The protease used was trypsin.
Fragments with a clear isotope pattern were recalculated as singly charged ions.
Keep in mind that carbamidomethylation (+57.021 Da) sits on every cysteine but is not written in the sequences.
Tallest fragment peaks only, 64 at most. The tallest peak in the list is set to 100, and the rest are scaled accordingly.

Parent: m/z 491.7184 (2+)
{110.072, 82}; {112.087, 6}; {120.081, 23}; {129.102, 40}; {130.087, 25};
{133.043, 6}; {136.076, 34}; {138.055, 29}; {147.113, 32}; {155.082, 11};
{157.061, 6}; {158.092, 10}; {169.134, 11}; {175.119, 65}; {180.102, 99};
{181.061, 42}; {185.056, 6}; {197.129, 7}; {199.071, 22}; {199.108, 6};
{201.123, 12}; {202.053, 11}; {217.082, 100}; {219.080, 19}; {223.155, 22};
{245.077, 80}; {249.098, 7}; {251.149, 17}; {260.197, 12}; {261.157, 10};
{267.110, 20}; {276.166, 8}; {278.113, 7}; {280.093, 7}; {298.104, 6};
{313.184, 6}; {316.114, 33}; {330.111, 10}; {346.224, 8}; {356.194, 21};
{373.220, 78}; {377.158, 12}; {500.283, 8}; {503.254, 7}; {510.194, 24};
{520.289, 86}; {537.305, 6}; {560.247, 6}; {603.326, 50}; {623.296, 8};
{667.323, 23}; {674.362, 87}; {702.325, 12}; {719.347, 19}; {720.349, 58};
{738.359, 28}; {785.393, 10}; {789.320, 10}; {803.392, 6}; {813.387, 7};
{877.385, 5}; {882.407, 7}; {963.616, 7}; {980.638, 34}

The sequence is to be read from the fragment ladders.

The precursor at m/z 491.7184, charge 2+, has a neutral mass of 981.422 Da.

y series, read from the C-terminus, starting from water plus a proton (19.018):
y1 175.119: +156.101 = R
y2 276.166: +101.047 = T
y3 373.220: +97.054 = P
y4 520.289: +147.069 = F
y5 667.323: +147.034 = M(+15.99)
y6 738.359: +71.036 = A
From the last y ion to the intact peptide (MH+): 244.07 = possibly D + E, or M(+15.99) + P (order not shown)

b ladder, starting at 1.007 for a proton, read from the N-terminus:
b2 245.077: +244.070 = possibly D + E, or M(+15.99) + P (order not shown)
b3 316.114: +71.037 = A

Partial sequence: [gap 244.070]AM[Oxidation]FPTR.

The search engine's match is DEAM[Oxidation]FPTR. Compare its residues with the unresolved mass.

- DE: calculated 244.070, observed 244.070
Calculated mass 981.423 Da; observed 981.422 Da.

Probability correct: 99%
Fragment matches: 112.087 immonium R-NH3 | 120.081 immonium F | 158.092 y1-NH3 | 175.119 y1 | 217.082 a2 | 245.077 b2 | 276.166 y2 | 298.104 b3-H2O | 316.114 b3 | 356.194 y3-NH3 | 373.220 y3 | 520.289 y4 | 603.326 y5-CH4SO | 667.323 y5 | 674.362 y6-CH4SO | 720.349 y6-H2O | 738.359 y6